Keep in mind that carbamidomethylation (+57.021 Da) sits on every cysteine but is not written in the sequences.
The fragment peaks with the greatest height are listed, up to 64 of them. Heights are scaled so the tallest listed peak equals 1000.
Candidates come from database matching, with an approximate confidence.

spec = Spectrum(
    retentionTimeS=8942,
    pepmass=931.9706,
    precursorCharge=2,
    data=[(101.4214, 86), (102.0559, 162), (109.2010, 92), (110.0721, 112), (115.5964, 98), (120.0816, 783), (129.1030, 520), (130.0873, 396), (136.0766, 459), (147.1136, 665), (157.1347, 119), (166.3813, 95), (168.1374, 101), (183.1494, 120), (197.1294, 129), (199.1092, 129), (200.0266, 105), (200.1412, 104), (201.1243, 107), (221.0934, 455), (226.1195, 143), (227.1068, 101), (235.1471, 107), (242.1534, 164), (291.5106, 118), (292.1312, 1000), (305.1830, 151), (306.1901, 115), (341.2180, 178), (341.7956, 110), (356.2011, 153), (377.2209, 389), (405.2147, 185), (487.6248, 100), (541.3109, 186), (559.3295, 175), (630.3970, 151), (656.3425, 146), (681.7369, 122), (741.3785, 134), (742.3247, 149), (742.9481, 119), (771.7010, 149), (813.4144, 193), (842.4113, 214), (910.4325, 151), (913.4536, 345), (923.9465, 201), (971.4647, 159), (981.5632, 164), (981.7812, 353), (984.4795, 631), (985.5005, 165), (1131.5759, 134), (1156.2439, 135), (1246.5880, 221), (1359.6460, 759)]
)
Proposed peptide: YGALVNNFAAWDHVSAK
Confidence: firm, 99%
Not ruled out: none in contention
Precursor mass error: +8.3 ppm
Intensity explained: 62%
Precursor neutral mass: 1861.927 Da
Fragment matches: 147.1136 (y_1), 305.1830 (y_3), 541.3109 (y_5), 656.3425 (y_6), 842.4113 (y_7), 913.4536 (y_8), 984.4795 (y_9), 1131.5759 (y_10), 1359.6460 (y_12), 221.0934 (b_2), 292.1312 (b_3), 405.2147 (b_4), 129.1030 (y_1-H2O), 130.0873 (y_1-NH3), 200.1412 (y_2-H2O), 201.1243 (y_2-NH3), 813.4144 (y_15-NH3^2+), 377.2209 (a_4), 341.2180 (internal GALV), 110.0721 (imm. H), 120.0816 (imm. F), 136.0766 (imm. Y)

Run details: Sample: Homo sapiens. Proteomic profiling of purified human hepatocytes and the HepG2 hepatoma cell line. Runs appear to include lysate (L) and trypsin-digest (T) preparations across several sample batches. The protease here was trypsin. Peptides were fragmented with HCD.